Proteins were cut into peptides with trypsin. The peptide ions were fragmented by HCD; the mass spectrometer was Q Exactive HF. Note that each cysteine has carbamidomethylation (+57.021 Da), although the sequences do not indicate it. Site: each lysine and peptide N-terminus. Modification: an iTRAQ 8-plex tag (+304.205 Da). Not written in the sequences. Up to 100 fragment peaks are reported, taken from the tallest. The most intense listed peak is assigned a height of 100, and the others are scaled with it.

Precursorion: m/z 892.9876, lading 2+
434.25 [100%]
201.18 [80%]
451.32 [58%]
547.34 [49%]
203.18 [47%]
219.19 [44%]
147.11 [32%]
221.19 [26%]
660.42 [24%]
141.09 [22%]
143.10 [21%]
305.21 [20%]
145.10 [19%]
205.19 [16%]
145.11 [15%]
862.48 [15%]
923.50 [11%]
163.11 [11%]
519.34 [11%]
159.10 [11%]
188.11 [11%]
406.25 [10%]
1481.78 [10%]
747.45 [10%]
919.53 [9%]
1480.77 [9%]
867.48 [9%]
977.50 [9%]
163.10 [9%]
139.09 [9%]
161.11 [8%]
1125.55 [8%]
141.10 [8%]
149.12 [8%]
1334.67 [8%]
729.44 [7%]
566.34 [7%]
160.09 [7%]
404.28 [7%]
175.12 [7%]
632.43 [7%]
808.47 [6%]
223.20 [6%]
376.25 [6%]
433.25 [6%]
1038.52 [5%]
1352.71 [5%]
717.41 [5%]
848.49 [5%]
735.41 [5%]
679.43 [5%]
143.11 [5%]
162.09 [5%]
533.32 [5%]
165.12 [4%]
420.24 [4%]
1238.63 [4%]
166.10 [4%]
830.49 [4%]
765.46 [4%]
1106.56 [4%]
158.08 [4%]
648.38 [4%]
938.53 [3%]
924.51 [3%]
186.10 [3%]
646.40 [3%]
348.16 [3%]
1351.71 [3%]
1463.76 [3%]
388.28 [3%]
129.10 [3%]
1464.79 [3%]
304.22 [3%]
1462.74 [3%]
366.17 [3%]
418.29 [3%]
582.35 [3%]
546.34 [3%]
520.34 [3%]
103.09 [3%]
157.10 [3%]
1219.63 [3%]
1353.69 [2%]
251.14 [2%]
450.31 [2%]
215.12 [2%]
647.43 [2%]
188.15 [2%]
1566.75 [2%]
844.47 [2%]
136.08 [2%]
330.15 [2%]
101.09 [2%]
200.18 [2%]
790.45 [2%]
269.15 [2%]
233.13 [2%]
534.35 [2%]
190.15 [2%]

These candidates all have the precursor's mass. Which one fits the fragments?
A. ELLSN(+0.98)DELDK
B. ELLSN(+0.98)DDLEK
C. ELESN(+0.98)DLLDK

Option A: ELLSN(+0.98)DELDK.

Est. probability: 99%
Fragment annotation:
- tag ion, 305.21
- a1, 406.25
- b1, 434.25
- y1, 451.32
- a2, 519.34
- b2, 547.34
- y2, 566.34
- a3, 632.43
- b3, 660.42
- y3, 679.43
- b4-H2O, 729.44
- b4, 747.45
- y4-H2O, 790.45
- y4, 808.47
- b5-H2O, 844.47
- b5, 862.48
- y5, 923.50
- b6, 977.50
- y6, 1038.52
- b7, 1106.56
- y7, 1125.55
- b8, 1219.63
- y8, 1238.63
- b9, 1334.67
- y9, 1351.71